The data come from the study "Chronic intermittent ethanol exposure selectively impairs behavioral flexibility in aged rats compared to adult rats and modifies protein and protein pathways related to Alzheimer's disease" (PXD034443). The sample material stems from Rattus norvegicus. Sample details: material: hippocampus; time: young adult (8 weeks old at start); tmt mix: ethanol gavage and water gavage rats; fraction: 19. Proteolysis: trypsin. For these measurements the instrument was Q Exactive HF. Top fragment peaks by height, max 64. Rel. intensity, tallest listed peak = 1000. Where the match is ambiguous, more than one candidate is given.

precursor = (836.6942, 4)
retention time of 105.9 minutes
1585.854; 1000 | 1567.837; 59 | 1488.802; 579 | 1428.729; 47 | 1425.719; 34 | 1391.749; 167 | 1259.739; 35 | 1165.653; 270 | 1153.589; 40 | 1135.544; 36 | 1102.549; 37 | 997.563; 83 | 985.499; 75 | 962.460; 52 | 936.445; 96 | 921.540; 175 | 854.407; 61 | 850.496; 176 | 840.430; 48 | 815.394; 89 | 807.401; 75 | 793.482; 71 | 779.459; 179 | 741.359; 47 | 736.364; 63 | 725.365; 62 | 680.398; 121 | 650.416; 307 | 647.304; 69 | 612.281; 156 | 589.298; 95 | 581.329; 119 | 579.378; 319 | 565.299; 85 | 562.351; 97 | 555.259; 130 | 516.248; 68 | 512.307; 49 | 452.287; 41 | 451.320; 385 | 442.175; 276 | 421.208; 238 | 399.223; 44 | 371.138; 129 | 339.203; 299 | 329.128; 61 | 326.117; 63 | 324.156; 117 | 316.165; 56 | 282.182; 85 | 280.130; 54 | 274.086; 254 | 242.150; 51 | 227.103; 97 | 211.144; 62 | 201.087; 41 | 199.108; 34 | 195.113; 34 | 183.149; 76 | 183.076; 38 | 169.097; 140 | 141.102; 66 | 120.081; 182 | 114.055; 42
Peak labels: 451.320 [y1]; 579.378 [y2]; 650.416 [y3]; 779.459 [y4]; 850.496 [y5]; 997.563 [y6]; 1165.653 [y8]; 1391.749 [y10]; 1488.802 [y11]; 1585.854 [y12]; 114.055 [b1]; 274.086 [b2]; 371.138 [b3]; 442.175 [b4]; 555.259 [b5]; 612.281 [b6]; 725.365 [b7]; 854.407 [b8]; 562.351 [y2-NH3]; 1567.837 [y12-H2O]; 141.102 [internal PA-CO]; 169.097 [internal PA]; 183.076 [internal AE-H2O]; 183.149 [internal PL-CO]; 195.113 [internal PP]; 199.108 [internal PE-CO]; 201.087 [internal AE]; 211.144 [internal PL]; 227.103 [internal PE]; 242.150 [internal LQ]; 282.182 [internal PAL]; 316.165 [internal PAF]; 324.156 [internal PEP]; 329.128 [internal C(cam)PA]; 339.203 [internal LQP]; 399.223 [internal GLEV]; 421.208 [internal PEPP]; 452.287 [internal LQPL]; 516.248 [internal PAFAE]; 565.299 [internal PLQPE]; 581.329 [internal PALGLE]; 589.298 [internal PPPEPA]; 647.304 [internal PEPPPE]; 120.081 [imm F]
Candidates:
* (ac)-AC(cam)PALGLEVLQPLQPEPPPEPAFAEAQK(tmtpro)	99%
PTMs: acetylation on the N-terminus, carbamidomethylation on C2 and a TMTpro tag on K28
Chemical formula: C146[13C]7H240N34[15N]2O45S
Error: -0.5 ppm
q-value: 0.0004